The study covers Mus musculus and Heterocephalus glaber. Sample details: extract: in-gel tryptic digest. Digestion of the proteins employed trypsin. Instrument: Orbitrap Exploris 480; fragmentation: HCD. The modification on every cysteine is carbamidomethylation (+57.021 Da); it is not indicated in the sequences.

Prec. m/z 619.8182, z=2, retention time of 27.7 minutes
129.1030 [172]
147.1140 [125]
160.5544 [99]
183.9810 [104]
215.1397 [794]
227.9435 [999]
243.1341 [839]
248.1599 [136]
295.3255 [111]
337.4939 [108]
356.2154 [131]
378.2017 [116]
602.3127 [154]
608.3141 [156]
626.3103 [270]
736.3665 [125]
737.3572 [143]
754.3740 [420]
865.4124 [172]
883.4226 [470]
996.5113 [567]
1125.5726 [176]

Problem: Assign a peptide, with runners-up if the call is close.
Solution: LELEQSYQTK, probability 0.99

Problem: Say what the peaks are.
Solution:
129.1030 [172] [y1-18]
147.1140 [125] [y1]
160.5544 [99] [n/a]
183.9810 [104] [n/a]
215.1397 [794] [a2]
227.9435 [999] [n/a]
243.1341 [839] [b2]
248.1599 [136] [y2]
295.3255 [111] [n/a]
337.4939 [108] [n/a]
356.2154 [131] [b3]
378.2017 [116] [n/a]
602.3127 [154] [n/a]
608.3141 [156] [y5-18]
626.3103 [270] [y5]
736.3665 [125] [y6-18]
737.3572 [143] [y6-17]
754.3740 [420] [y6]
865.4124 [172] [y7-18]
883.4226 [470] [y7]
996.5113 [567] [y8]
1125.5726 [176] [n/a]

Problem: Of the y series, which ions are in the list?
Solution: y1, y2, y5, y6, y7 and y8.

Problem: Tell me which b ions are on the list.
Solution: b2 and b3.

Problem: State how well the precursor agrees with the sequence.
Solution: The computed m/z is 619.8168; the error is therefore +2.3 ppm.